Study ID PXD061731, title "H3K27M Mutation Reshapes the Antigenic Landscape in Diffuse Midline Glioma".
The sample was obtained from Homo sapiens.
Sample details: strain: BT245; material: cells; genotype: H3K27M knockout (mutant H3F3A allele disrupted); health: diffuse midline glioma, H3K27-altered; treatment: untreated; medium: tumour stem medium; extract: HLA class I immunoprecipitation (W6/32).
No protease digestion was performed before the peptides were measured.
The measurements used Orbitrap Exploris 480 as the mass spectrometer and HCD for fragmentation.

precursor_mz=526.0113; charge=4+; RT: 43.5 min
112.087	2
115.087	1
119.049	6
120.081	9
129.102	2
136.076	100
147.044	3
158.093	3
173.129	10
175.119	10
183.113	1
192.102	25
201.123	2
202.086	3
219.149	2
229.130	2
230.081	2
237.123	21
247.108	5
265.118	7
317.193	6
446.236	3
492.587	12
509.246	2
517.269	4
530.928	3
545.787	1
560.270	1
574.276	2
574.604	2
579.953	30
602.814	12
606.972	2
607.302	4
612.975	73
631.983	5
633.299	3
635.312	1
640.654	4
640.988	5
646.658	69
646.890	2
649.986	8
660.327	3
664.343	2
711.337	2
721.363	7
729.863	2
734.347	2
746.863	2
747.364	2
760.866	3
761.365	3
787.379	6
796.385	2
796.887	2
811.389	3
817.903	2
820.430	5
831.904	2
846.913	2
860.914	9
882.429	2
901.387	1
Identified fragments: imm(R-NH3) 112.087, imm(F) 120.081, imm(Y) 136.076, y1-NH3 158.093, TV-CO internal 173.129, y1 175.119, TV-H2O internal 183.113, TV internal 201.123, y2-NH3 229.130, a2 237.123, b2-H2O 247.108, b2 265.118, y3 317.193, y4 446.236, y13+++ 492.587, y5 517.269, y14+++ 530.928, y10++ 545.787, y15+++ 579.953, y11++ 602.814, y16+++ 612.975, y17+++ 646.658, y12++ 660.327, y6 664.343, y7 721.363, y13-NH3++ 729.863, y14-NH3++ 787.379, y8 820.430, y15-NH3++ 860.914
Proposed sequence: YTVFDRDNNRVGFAEAAR
How sure: confident
Chemical formula: C91H137N29O29; Mass error: +1.1 ppm; Share of listed intensity explained: 78%; Bond coverage: 15 of 17; Order taken from the database: N9-R10